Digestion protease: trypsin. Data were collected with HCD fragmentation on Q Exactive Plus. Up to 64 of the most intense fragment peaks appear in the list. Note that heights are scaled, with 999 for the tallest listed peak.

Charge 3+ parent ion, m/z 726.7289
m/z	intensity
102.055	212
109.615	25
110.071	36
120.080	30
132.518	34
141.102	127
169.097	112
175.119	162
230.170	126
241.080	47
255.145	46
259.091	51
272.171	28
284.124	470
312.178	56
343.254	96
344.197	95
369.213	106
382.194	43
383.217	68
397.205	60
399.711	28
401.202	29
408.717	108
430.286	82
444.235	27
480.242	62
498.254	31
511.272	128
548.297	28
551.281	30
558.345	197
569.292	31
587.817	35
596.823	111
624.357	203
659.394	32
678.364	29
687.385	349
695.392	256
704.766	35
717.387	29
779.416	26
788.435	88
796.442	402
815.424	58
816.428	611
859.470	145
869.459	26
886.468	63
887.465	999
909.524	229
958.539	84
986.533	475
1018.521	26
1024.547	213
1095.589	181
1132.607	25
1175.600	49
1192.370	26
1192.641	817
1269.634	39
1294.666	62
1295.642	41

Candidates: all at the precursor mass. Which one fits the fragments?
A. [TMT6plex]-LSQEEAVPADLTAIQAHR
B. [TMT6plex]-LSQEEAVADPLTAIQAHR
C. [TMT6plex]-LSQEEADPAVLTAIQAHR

The peptide is [TMT6plex]-LSQEEAVPADLTAIQAHR (A). Matched ions (b and y): 20 for A, 18 for B and 15 for C.

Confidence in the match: 99%
Ion assignments: 175.119 [y1], 312.178 [y2], 383.217 [y3], 511.272 [y4], 624.357 [y5], 695.392 [y6], 796.442 [y7], 909.524 [y8], 1024.547 [y9], 1095.589 [y10], 548.297 [y10²⁺], 1192.641 [y11], 596.823 [y11²⁺], 343.254 [b1], 430.286 [b2], 558.345 [b3], 687.385 [b4], 816.428 [b5], 887.465 [b6], 986.533 [b7], 678.364 [y6-NH3], 779.416 [y7-NH3], 587.817 [y11-H2O²⁺], 869.459 [b6-H2O], 659.394 [a4], 788.435 [a5], 859.470 [a6], 958.539 [a7], 141.102 [internal PA-CO], 169.097 [internal PA], 241.080 [internal EE-H2O], 259.091 [internal EE], 284.124 [internal PAD], 397.205 [internal EAVP], 401.202 [internal ADLT], 498.254 [internal PADLT], 569.292 [internal PADLTA], 102.055 [imm E], 110.071 [imm H], 230.170 [tag ion]